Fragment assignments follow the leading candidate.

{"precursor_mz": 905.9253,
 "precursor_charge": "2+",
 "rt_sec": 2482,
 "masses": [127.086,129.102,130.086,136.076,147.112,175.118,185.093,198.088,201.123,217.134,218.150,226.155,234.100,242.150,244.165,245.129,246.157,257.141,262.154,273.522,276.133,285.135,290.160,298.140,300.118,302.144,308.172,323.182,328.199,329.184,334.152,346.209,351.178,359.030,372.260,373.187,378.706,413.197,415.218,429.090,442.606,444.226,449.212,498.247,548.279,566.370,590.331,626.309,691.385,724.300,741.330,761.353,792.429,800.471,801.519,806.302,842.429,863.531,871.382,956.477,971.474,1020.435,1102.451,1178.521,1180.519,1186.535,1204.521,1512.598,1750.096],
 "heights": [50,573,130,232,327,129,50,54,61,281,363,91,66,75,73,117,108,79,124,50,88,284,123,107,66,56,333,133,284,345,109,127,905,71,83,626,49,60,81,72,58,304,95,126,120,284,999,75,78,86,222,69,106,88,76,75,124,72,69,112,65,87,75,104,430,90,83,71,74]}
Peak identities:
  147.11 y1
  218.15 y2
  346.21 y3
  590.33 y5
  691.39 y6
  792.43 y7
  351.18 b3
  498.25 b4
  626.31 b5
  741.33 b6
  129.10 y1-18
  130.09 y1-17
  201.12 y2-17
  328.20 y3-18
  329.18 y3-17
  724.30 b6-17
  1102.45 b9-18
  323.18 a3
  373.19 int. PFQ
  413.20 int. HFQ
  444.23 int. PFQA
  136.08 Imm-Y
Top candidate: (carb)-GIHFQDYDTTPFQAK (firm, 99%)
Modifications: carbamylation on the N-terminus; Theoretical neutral mass: 1809.8322 Da; Precursor mass error: +2.1 ppm; Explained intensity: 55%; Bond coverage: 10 of 14

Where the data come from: This sample is of Homo sapiens origin. Recorded for this sample: material: lung tissue; clinical group: adjacent non-tumor lung; method: label-free LC-MS/MS, Q Exactive, basic reversed-phase fractionation; fraction: bRPLC fraction 06. Digestion enzyme: trypsin. Fragmentation | HCD.